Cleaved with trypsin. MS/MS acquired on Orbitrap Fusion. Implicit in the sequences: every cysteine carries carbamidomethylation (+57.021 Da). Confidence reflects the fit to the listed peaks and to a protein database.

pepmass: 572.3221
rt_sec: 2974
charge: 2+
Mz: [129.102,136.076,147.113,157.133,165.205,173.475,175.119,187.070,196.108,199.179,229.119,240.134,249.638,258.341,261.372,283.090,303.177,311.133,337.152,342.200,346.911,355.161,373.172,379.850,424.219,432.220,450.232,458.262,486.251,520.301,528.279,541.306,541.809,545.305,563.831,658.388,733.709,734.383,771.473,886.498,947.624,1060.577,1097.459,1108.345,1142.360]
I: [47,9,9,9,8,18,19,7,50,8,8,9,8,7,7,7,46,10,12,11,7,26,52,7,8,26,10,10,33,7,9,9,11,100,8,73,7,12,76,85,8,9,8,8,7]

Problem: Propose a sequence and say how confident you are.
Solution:
  EVEKLIQER	95%

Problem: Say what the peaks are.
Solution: 175.119 is y1, 229.119 is b2, 432.220 is y3, 458.262 is y7++, 486.251 is b4, 528.279 is y4-NH3, 545.305 is y4, 658.388 is y5

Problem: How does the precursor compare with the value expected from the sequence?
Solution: The deviation from the calculated m/z of 572.3220 is +0.1 ppm.

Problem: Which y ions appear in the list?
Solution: y1, y3, y4, y5 and y7.

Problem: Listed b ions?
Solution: b2 and b4.

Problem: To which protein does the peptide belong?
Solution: Creatine kinase U-type, mitochondrial (Ckmt1, P30275), residues 293 to 301.